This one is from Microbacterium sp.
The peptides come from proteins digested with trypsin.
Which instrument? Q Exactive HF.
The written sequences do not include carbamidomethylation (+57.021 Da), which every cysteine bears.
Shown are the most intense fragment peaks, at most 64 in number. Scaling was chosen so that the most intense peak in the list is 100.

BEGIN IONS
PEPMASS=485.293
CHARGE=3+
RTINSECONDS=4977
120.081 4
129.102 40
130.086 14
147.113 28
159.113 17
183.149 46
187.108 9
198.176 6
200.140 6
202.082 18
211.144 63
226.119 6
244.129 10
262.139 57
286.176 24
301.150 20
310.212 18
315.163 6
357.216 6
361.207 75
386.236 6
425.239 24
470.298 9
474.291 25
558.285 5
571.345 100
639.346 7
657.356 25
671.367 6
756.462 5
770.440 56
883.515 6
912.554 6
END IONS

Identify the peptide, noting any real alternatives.
  VSNIKDLLPIVDK (confidence 0.99)

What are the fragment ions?
147.113 -> y1, 262.139 -> y2, 361.207 -> y3, 474.291 -> y4, 571.345 -> y5, 286.176 -> y5^2, 187.108 -> b2, 301.150 -> b3, 657.356 -> b6, 770.440 -> b7, 129.102 -> y1-H2O, 130.086 -> y1-NH3, 244.129 -> y2-H2O, 639.346 -> b6-H2O, 159.113 -> a2, 183.149 -> int. LP-CO, 202.082 -> int. SN, 211.144 -> int. LP, 310.212 -> int. PIV, 315.163 -> int. SNI, 357.216 -> int. IKD, 425.239 -> int. PIVD, 470.298 -> int. IKDL

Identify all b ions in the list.
b2, b3, b6 and b7.

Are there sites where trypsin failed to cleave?
Cleavage was missed after K5, for a total of 1.

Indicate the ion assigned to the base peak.
The peak at m/z 571.345 is y5: the last 5 residues (PIVDK), charge 1+.

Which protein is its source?
Chaperonin GroEL (groL1, A0A4Y4B5C9, Microbacterium maritypicum), residues 225 to 237 (not unique: other genes encoding it, 1).